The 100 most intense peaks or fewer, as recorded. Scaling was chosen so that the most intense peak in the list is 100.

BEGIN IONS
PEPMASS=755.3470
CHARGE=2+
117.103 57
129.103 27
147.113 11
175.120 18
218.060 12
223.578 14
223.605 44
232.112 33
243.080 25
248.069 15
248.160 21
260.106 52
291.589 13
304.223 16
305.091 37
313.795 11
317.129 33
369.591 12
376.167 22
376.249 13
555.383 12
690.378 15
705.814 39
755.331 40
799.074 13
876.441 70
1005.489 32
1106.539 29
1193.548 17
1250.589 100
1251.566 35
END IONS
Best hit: VC(cam)GSTEGENAEKTK
Certainty: 99%
Mods: carbamidomethylation on C2; Molecular formula: C59H100N18O26S; Precursor error: +1.2 ppm; Intensity explained: 58%; Bonds covered: 9 of 13; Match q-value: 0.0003; Protein: Protein SCP160 (SCP160, P06105); Position in protein: 1066-1079; Species: Saccharomyces cerevisiae; Observed mass: 1508.679 Da; Residues the ladder does not order: G7-E8, N9-K12
Matched peaks: 147.11 (y1) | 248.16 (y2) | 690.38 (y6) | 876.44 (y8) | 1005.49 (y9) | 1106.54 (y10) | 1250.59 (y12) | 705.81 (y13++) | 260.11 (b2) | 317.13 (b3) | 129.10 (y1-H2O) | 232.11 (a2) | 218.06 (int(C(cam)G)) | 305.09 (int(C(cam)GS))

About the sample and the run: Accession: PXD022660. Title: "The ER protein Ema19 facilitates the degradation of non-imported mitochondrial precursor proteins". Species in the dataset: Chlamydomonas reinhardtii and Saccharomyces cerevisiae. The sample: material: cell lysate; medium: full medium with 2% glucose; extract: GFP-Trap co-immunoprecipitation, on-bead tryptic digest. The peptides result from digestion with trypsin. Tandem mass spectra were obtained on Q Exactive HF. The software merged each recognised isotope cluster into one peak at charge 1.